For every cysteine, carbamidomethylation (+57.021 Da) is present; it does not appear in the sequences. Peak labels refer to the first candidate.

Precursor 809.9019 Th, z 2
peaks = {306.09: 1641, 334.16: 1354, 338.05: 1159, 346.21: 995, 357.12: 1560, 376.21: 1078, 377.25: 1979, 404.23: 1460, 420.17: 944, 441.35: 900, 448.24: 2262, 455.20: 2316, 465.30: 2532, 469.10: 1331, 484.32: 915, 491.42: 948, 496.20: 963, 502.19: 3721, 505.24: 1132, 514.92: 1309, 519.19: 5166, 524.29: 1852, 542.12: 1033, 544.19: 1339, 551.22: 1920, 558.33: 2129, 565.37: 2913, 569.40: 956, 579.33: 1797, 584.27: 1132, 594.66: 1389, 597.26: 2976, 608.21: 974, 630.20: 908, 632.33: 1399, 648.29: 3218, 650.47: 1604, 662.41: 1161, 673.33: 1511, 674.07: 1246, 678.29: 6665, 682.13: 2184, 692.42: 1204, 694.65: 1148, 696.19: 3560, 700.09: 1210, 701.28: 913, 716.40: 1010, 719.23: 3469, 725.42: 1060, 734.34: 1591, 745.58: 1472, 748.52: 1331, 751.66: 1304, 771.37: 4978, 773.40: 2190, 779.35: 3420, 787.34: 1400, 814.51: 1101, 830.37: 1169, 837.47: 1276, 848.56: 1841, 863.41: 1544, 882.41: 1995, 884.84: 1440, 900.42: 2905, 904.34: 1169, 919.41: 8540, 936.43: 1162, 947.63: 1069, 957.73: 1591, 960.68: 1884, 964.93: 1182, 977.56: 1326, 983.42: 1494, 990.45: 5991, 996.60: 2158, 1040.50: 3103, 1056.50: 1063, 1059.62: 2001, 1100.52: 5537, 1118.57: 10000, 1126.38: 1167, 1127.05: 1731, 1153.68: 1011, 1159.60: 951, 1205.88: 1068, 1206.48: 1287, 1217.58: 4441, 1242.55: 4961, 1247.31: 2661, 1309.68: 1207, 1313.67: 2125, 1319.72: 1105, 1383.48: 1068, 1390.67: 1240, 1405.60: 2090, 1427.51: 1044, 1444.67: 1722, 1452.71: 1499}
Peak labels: 306.09 y2+ +MR | 377.25 y3+ +A | 448.24 y4+ +A | 519.19 y5+ +A | 648.29 y6+ +E | 719.23 y7+ +A | 919.41 y9+ +AE | 990.45 y10+ +A | 1118.57 y11+ +Q | 1217.58 y12+ +V | 771.37 b9+ | 900.42 b10+ +E | 1100.52 b12+ +AE | 1242.55 b14+ +AA | 1313.67 b15+ +A | 1444.67 b16+ +M | 502.19 y5-NH3+ | 830.37 y8-H2O+ | 882.41 b10-H2O+
Top candidate: ASTAAVQAAEAEAAAMR, 99%
Elemental formula: C65H111N21O25S; Monoisotopic mass: 1617.7781 Da; Matched intensity: 38%; Bond coverage: 12 of 16; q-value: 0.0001; Protein's organism: Leishmania donovani; Order not fixed by the main ion series: A1-A5

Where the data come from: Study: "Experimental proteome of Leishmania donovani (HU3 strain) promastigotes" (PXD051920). The sample originates from Leishmania donovani. Mid-log promastigotes lysed in SDS/urea buffer; S-Trap trypsin digestion or short-run SDS-PAGE in-gel digestion with trypsin or chymotrypsin; C18 desalting; nanoLC (180 min gradient, C18) on LTQ-Orbitrap Velos Pro, top-20 DDA with dynamic exclusion. enzyme=trypsin. Data were collected on LTQ Orbitrap Velos. Low-resolution MS/MS; allow 0.5 m/z on fragment masses.